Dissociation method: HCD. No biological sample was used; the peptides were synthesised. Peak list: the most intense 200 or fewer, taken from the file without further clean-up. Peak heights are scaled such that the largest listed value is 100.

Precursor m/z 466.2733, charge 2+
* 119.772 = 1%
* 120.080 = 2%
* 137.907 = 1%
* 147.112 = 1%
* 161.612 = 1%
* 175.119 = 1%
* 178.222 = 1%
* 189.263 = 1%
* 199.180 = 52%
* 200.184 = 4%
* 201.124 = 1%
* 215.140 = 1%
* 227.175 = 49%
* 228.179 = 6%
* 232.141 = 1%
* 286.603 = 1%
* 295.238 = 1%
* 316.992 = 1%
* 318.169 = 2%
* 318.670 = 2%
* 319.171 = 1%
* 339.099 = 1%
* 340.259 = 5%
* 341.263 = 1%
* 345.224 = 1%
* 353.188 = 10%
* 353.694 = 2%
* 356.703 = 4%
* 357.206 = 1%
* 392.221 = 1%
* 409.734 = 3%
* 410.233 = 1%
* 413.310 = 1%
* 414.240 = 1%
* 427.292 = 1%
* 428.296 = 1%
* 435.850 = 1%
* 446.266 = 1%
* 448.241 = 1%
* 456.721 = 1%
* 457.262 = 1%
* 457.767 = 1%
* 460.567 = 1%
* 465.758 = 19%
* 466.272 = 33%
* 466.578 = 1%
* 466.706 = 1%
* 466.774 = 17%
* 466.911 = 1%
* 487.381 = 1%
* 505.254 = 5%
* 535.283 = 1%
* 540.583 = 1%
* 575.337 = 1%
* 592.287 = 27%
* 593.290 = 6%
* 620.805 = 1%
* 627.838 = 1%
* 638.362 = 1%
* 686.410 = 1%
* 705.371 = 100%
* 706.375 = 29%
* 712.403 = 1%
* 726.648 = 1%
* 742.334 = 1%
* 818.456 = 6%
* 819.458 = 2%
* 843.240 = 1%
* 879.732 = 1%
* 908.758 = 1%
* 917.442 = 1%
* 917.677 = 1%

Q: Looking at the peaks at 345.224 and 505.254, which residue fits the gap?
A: The distance between the peaks is 160.030, which fits the residue mass of cysteine (C) with carbamidomethylation, 160.031.

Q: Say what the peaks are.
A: 175.119 -> y1 | 199.180 -> a2 | 200.184 -> a2 iso1 | 201.124 -> internal IS | 227.175 -> b2 | 228.179 -> b2 iso1 | 232.141 -> y2 | 340.259 -> b3 | 341.263 -> b3 iso1 | 345.224 -> y3 | 353.188 -> y6++ | 409.734 -> y7++ | 410.233 -> y7++ iso1 | 427.292 -> b4 | 466.272 -> parent++ | 466.774 -> parent++ iso1 | 505.254 -> y4 | 592.287 -> y5 | 593.290 -> y5 iso1 | 705.371 -> y6 | 706.375 -> y6 iso1 | 818.456 -> y7 | 819.458 -> y7 iso1

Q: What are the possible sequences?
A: IIISC(cam)LGR [0.99]

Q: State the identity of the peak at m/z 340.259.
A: What appears at m/z 340.259 is b3, namely the first 3 residues (III), charge 1+.